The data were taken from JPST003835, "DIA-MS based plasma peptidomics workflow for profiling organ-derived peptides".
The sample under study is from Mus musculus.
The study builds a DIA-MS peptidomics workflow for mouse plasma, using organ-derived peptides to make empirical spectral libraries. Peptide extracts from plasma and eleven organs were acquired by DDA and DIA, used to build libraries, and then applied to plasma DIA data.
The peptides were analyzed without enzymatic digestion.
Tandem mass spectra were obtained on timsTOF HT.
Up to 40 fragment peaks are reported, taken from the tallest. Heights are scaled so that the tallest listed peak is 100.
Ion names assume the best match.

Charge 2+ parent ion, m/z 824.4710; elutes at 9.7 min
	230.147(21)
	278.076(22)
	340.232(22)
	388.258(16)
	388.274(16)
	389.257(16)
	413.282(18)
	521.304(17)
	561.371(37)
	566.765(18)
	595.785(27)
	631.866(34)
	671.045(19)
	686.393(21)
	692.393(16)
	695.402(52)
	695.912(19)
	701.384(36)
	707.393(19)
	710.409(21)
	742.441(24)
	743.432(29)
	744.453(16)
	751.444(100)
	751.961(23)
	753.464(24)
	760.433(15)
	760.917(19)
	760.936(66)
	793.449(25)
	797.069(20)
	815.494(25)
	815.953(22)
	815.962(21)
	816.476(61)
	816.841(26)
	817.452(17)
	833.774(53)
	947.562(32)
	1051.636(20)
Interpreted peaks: y3 +KLQ at 388.258 | y6 +TPD at 701.384 | y13^2 at 760.433 | b2 +KT at 230.147 | b4 +KY at 521.304 | b8 at 947.562 | b13^2 at 751.444 | b3-H2O at 340.232 | b12-NH3^2 at 686.393 | b13-H2O^2 at 742.441 | precursor-NH3^2 at 815.962
Candidate: KTKYNALKTPDKLQ
Est. probability: 0.90
Formula: C74H126N20O22
Share of listed intensity explained: 29%
Backbone bonds with an ion: 6 of 13
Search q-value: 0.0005
Observed mass: 1646.927 Da
Residues whose order the peaks leave open: K3-Y4, N5-K8, T9-D11, K12-L13